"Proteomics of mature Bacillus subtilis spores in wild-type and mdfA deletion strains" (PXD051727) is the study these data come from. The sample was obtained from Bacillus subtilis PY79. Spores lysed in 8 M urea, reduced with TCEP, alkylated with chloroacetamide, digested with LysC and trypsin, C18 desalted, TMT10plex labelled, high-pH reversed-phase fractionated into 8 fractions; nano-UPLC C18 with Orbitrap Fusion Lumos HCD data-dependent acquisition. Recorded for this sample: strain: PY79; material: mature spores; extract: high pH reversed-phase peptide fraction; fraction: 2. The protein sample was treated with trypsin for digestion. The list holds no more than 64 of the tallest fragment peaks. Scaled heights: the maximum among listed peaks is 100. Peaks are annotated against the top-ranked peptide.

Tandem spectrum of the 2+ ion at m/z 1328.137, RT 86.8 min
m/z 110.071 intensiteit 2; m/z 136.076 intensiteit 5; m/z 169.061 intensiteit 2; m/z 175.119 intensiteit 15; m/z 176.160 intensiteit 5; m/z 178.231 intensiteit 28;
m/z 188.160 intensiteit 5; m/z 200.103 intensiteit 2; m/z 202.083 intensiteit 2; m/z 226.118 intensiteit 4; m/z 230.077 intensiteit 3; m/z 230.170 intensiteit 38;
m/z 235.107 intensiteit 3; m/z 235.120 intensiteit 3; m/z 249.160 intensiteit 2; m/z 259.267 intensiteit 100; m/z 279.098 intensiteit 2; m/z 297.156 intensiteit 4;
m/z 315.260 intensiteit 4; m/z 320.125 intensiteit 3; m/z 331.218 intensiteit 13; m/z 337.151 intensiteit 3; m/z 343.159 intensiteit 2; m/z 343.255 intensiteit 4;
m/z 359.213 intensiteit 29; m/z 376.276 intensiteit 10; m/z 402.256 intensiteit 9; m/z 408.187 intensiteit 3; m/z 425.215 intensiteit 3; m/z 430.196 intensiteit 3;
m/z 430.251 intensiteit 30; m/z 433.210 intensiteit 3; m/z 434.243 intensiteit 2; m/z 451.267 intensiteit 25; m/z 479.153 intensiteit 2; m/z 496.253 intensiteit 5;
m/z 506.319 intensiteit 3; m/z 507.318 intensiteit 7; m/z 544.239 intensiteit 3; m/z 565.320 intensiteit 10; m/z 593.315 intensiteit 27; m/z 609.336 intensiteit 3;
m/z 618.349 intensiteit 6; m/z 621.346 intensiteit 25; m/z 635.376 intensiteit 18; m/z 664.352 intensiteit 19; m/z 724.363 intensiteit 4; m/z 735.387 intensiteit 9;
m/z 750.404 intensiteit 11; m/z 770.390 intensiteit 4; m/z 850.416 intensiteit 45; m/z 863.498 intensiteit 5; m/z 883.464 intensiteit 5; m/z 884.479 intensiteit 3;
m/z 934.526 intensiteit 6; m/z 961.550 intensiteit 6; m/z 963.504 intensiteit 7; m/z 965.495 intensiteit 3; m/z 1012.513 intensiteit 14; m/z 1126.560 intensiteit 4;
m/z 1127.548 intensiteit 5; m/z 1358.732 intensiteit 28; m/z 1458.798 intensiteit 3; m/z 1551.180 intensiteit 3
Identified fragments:
immonium Y	136.08
y1	175.12
whole tag	230.17
internal-AY	235.11
internal-DY	279.10
internal-GFD	320.13
a1	331.22
b1	359.21
a2	402.26
b2	430.25
internal-LGFD	433.21
y3-NH3	434.24
y3	451.27
a3	565.32
b3	593.32
b4	664.35
b5	735.39
y6	770.39
b6	850.42
y7	883.46
b7	963.50
y8	1012.51
y9	1126.56
ID: [+229.1629]-EAYAADITYSTNNELGFDYLR - 99%
PTMs: a TMT 6/10/11-plex tag on the N-terminus | Chemical formula: C116[13C]4H176N27[15N]O40 | Theoretical neutral mass: 2654.2703 Da | Protein: Protein translocase subunit SecA (secA, P28366) | Location: 166-186 | Protein's organism: Bacillus subtilis | Neutral mass: 2654.259 Da | Residues whose order the peaks leave open: T8-N12, G16-D18, Y19-L20